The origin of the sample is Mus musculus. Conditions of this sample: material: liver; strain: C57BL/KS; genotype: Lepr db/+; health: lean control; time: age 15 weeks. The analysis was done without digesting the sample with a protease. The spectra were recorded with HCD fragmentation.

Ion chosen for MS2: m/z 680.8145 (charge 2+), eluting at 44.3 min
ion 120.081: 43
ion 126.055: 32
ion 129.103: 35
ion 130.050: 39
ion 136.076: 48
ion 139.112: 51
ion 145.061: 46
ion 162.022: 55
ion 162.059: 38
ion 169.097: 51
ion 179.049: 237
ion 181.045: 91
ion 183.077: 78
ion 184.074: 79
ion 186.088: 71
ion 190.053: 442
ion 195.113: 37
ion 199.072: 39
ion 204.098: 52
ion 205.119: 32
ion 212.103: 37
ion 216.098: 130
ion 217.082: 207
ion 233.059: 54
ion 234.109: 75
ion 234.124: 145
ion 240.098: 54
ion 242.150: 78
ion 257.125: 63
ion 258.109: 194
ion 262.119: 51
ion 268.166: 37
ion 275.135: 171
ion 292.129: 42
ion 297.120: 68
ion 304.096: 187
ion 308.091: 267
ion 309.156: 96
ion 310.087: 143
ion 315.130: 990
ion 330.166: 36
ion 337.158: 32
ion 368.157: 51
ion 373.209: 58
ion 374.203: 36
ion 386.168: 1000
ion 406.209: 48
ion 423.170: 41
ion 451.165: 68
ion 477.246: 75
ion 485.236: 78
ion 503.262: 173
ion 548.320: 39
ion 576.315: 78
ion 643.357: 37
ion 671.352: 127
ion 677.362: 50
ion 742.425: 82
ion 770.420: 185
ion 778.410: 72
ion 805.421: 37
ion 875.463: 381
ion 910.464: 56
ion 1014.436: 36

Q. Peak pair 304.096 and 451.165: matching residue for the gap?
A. Between the peaks lies a gap of 147.069, matching phenylalanine (F), for which the residue mass is 147.068.

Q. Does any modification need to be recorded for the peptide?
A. Yes: acetylation on the N-terminus and oxidation on M1.

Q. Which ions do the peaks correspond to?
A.
- 234.109: y2+ +QS
- 910.464: y8+
- 190.053: b1+ +[+42.0106]-M[+15.9949]
- 304.096: b2+ +N
- 451.165: b3+ +F
- 1014.436: b8+
- 216.098: y2-H2O+
- 217.082: y2-NH3+
- 330.166: y3-NH3+
- 805.421: y7-H2O+
- 240.098: b2-CH4SO+
- 162.059: a1+
- 423.170: a3+
- 120.081: imm(F)
- 136.076: imm(Y)

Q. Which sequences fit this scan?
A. [+42.0106]-M[+15.9949]NFSGKYQLQS
Certainty: 99%
Alternatives: none in contention

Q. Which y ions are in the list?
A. y2 and y8.